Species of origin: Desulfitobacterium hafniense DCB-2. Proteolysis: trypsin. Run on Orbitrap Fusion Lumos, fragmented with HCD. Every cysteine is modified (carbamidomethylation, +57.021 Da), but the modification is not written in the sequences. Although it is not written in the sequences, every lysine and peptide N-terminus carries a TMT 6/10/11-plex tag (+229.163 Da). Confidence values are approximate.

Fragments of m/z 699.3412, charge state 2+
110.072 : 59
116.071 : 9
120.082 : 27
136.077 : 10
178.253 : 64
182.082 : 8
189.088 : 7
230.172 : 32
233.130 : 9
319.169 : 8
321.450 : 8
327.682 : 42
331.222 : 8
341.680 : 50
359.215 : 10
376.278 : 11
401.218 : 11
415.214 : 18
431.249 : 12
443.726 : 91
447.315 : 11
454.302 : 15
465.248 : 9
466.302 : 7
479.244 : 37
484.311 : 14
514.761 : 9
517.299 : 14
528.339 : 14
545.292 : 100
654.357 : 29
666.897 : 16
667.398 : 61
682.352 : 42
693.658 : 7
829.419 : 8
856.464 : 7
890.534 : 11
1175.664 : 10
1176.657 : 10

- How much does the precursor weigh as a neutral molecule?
  By the relation M = (m/z − 1.00728) × 2, M is 1396.668 Da.

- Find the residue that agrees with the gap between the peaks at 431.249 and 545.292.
  The difference is 114.043, which corresponds to asparagine (N), residue mass 114.043.

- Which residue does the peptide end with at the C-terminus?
  Y (tyrosine).

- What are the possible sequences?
  #1 NSNHFGAASTY	0.99

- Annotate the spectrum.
  b3 = 545.292, b6++ = 443.726, immonium H = 110.072, b4 = 682.352, b7++ = 479.244, tag ion = 230.172, a4 = 654.357, immonium F = 120.082, b5++ = 415.214, a3 = 517.299, b2 = 431.249, immonium Y = 136.077, b8++ = 514.761, y1 = 182.082, b5 = 829.419, int. ST = 189.088